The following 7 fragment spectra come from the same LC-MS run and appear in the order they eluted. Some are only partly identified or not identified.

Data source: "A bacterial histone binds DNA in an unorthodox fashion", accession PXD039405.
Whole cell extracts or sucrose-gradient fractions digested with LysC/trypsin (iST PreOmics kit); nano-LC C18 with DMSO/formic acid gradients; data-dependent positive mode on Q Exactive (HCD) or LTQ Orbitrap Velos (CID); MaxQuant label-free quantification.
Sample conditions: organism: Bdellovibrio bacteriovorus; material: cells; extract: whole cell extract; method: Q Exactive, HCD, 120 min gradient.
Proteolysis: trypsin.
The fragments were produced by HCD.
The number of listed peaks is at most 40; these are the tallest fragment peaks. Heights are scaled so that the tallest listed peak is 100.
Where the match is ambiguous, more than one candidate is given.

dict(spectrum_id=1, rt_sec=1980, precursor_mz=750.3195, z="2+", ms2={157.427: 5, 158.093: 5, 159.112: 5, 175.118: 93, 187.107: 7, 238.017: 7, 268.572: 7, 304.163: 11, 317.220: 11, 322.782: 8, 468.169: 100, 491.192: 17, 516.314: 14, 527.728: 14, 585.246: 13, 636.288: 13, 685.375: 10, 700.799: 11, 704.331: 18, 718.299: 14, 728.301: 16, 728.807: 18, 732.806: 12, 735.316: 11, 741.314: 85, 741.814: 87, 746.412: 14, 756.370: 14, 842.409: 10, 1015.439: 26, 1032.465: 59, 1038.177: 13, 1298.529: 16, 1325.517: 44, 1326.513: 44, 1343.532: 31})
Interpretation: VSGSDQAENANTER, carrying a sodium ion in place of a proton (+21.982 Da) at an undetermined site - probable, 90%
Precursor neutral mass: 1498.624 Da
Peak labels: y1-NH3 at 158.093 | a2 at 159.112 | y1 at 175.118 | b2 at 187.107 | y2 at 304.163 | b5 at 468.169 | y10²⁺ at 585.246 | y6 at 704.331 | parent-H2O²⁺ at 741.314 | parent-NH3²⁺ at 741.814 | y9-NH3 at 1015.439 | y9 at 1032.465 | b13 at 1325.517 | b13 isotope at 1326.513

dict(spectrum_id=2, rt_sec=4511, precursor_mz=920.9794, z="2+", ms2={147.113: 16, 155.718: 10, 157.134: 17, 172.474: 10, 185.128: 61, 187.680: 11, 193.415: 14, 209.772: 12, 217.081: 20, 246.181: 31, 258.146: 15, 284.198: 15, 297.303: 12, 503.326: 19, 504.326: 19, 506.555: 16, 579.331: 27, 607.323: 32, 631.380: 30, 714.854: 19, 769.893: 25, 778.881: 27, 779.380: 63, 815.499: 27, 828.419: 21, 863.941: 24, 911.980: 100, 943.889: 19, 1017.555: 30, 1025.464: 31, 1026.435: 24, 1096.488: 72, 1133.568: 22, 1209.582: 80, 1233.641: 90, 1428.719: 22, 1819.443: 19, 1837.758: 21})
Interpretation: IAVEGHTDSDAIQSGLVK isolated at M+1 - confident, 99%
Calculated mass: 1838.9374 Da; Bonds covered: 11 of 17; Precursor neutral mass: 1839.944 Da (M+1 peak); Order not shown by the fragments: E4-H6, T7-D8, S9-D10, S14-L16
Peak labels: y1 at 147.113 | a2 at 157.134 | b2 at 185.128 | y2 at 246.181 | int SGL at 258.146 | b3 at 284.198 | y5 at 503.326 | y5 isotope at 504.326 | a6 at 579.331 | b6 at 607.323 | y6 at 631.380 | y15²⁺ at 778.881 | y15²⁺ isotope at 779.380 | y8 at 815.499 | y16²⁺ at 828.419 | y17²⁺ at 863.941 | parent-NH3²⁺ at 911.980 | y10 at 1017.555 | b10 at 1025.464 | b11 at 1096.488 | b12 at 1209.582 | y12 at 1233.641

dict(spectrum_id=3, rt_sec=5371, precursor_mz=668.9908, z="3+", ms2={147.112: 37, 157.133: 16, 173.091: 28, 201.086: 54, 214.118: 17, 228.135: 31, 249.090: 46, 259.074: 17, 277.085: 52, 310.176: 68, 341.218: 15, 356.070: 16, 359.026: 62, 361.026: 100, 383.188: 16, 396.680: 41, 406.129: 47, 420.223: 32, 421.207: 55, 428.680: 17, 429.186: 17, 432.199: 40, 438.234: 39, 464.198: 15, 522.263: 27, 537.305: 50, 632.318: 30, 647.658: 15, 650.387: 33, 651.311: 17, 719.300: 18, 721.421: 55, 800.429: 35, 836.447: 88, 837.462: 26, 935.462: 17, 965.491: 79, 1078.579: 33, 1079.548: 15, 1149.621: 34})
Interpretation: M(ox)EELEAHAIEN(deam)AIVQYK - confident, 99%
Calculated mass: 2003.9510 Da; Bonds covered: 13 of 16; Precursor neutral mass: 2003.951 Da; Order not shown by the fragments: M1-E2, L4-A6
Peak labels: y1 at 147.112 | int EA-CO at 173.091 | int EA at 201.086 | int VQ at 228.135 | a2 at 249.090 | b2-H2O at 259.074 | b2 at 277.085 | y2 at 310.176 | int IVQ at 341.218 | b3 at 406.129 | y3-H2O at 420.223 | y3-NH3 at 421.207 | b7²⁺ at 428.680 | y3 at 438.234 | b8²⁺ at 464.198 | y4 at 537.305 | parent-CH4SO³⁺ at 647.658 | y5 at 650.387 | b6 at 719.300 | y6 at 721.421 | y14²⁺ at 800.429 | y7 at 836.447 | y8 at 965.491 | y9 at 1078.579 | y10 at 1149.621

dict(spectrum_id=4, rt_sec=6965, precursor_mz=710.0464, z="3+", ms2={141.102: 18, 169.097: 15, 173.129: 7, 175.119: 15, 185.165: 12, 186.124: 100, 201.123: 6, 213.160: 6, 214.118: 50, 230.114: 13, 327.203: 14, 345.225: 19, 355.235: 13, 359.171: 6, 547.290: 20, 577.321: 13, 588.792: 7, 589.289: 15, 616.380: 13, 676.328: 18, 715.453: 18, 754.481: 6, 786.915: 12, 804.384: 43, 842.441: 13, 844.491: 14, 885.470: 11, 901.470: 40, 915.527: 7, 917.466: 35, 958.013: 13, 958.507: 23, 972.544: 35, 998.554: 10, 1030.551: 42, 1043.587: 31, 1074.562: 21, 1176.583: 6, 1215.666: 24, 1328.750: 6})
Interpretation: NVITQDELK(cam)LIQESDAVR - probable, 90%
Calculated mass: 2127.1172 Da; Bonds covered: 12 of 17; Precursor neutral mass: 2127.117 Da; Order not shown by the fragments: N1-V2, T4-Q5, D6-E7, S14-D15, A16-V17
Peak labels: y1 at 175.119 | int VI-CO at 185.165 | a2 at 186.124 | int VI at 213.160 | b2 at 214.118 | int TQ at 230.114 | b3 at 327.203 | y3 at 345.225 | int LIQ at 355.235 | y5 at 547.290 | y6 at 676.328 | y13²⁺ at 786.915 | y7 at 804.384 | y15²⁺ at 901.470 | y8 at 917.466 | y16²⁺ at 958.013 | y16²⁺ isotope at 958.507 | y9 at 1030.551 | y10 at 1215.666 | y11 at 1328.750

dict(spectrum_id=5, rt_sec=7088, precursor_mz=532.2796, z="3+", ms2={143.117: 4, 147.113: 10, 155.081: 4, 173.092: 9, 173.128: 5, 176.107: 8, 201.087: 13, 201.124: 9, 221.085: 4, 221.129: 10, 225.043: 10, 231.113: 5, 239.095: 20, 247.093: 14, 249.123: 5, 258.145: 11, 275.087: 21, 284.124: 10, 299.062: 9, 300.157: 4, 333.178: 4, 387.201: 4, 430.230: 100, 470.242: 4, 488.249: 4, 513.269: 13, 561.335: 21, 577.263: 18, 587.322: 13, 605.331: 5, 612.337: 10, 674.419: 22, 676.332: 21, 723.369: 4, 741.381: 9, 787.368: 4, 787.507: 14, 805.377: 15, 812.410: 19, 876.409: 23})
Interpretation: FTVSLGIAEVM(ox)PGEK isolated at M+1 - confident, 99%
Calculated mass: 1592.8120 Da; Bonds covered: 9 of 14; Precursor neutral mass: 1593.817 Da (M+1 peak); Order not shown by the fragments: F1-T2, V3-G6, G13-E14
Peak labels: y1 at 147.113 | int PG at 155.081 | int AE-CO at 173.092 | int TV-CO at 173.128 | int AE at 201.087 | int TV at 201.124 | a2 at 221.129 | b2-H2O at 231.113 | b2 at 249.123 | y2-H2O at 258.145 | int PGE at 284.124 | int AEV at 300.157 | y3 at 333.178 | y4 at 430.230 | y5-CH4SO at 513.269 | y5 at 577.263 | b6-H2O at 587.322 | b6 at 605.331 | y6-CH4SO at 612.337 | y6 at 676.332 | y7-CH4SO at 741.381 | y7-H2O at 787.368 | y7 at 805.377 | y8-CH4SO at 812.410 | y8 at 876.409

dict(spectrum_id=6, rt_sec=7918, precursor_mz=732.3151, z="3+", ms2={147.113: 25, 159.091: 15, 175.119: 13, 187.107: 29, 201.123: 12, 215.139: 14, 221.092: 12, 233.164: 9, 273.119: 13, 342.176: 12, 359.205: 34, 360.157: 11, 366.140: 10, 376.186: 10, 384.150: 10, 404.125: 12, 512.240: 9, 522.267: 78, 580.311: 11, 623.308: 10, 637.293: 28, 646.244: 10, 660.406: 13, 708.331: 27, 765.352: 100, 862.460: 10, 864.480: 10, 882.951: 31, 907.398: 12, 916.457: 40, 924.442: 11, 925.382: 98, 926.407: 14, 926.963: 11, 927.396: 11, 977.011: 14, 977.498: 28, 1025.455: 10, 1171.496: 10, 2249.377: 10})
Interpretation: ESGQFDFLMDVC(cam)GADYPSR isolated at M+1 - probable, 90%
Calculated mass: 2192.9143 Da; Bonds covered: 7 of 18; Precursor neutral mass: 2193.923 Da (M+1 peak); Order not shown by the fragments: E1-V11, P17-S18
Peak labels: y1 at 175.119 | int SGQ at 273.119 | y3-NH3 at 342.176 | y3 at 359.205 | int LMD at 360.157 | int DFL at 376.186 | b4-H2O at 384.150 | int C(cam)GAD at 404.125 | y4 at 522.267 | y5 at 637.293 | b6-H2O at 646.244 | y6 at 708.331 | y7 at 765.352 | y8 at 925.382

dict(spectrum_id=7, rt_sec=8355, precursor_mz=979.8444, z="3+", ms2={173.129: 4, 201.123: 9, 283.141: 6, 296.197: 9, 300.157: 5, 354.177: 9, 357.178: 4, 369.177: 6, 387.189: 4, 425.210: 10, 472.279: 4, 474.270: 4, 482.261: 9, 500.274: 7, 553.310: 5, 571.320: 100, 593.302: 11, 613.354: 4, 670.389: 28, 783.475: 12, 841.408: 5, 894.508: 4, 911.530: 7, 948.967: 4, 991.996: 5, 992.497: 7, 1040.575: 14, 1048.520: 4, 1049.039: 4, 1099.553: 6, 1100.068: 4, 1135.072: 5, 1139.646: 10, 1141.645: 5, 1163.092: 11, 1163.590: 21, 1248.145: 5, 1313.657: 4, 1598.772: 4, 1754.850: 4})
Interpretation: LSLEGIGATLSSQDGFTVVEQLVPGGAAAK with a sodium ion in place of a proton (+21.982 Da) (unlocalised) - possible, 40%
Precursor neutral mass: 2936.511 Da
Peak labels: a2 at 173.129 | b2 at 201.123 | int PGGA at 283.141 | b3-H2O at 296.197 | int LEG at 300.157 | int PGGAA at 354.177 | int VEQ at 357.178 | int SLEG at 387.189 | a5 at 472.279 | y6 at 474.270 | b5-H2O at 482.261 | b5 at 500.274 | y7 at 571.320 | b6 at 613.354 | y9 at 783.475 | y10-NH3 at 894.508 | y10 at 911.530 | y20²⁺ at 991.996 | y20²⁺ isotope at 992.497 | y11 at 1040.575 | y12 at 1139.646 | y24²⁺ at 1163.092 | y24²⁺ isotope at 1163.590 | y26²⁺ at 1248.145 | b16 at 1598.772